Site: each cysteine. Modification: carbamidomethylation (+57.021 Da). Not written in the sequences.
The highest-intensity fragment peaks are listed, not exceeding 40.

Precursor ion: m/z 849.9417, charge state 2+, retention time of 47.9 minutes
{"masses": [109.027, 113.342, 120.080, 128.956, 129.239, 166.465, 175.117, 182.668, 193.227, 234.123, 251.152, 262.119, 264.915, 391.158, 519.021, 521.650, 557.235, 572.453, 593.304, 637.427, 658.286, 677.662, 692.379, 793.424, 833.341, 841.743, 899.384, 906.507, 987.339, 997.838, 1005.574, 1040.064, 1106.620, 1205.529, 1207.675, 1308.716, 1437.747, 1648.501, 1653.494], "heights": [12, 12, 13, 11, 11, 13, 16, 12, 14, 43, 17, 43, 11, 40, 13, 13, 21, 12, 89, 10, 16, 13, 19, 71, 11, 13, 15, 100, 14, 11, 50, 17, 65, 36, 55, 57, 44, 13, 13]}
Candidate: NFETTTVITVPTGYR
Estimated probability: 0.99
Modifications: none
Theoretical neutral mass: 1697.8625 Da
Mass error: +3.8 ppm
Backbone bonds with an ion: 10 of 14
Protein: Complement C1r subcomponent (C1R, P00736)
Protein's organism: Homo sapiens
Precursor neutral mass: 1697.869 Da
Fragment ions: 120.08 (immonium F), 175.12 (y1), 234.12 (a2), 262.12 (b2), 391.16 (b3), 593.30 (y5), 692.38 (y6), 793.42 (y7), 906.51 (y8), 1005.57 (y9), 1106.62 (y10), 1207.68 (y11), 1308.72 (y12), 1437.75 (y13)

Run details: The biological material was derived from Homo sapiens. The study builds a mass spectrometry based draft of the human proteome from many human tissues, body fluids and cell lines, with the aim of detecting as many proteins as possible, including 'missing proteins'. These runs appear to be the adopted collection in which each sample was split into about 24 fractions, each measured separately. MS/MS fragmentation: HCD.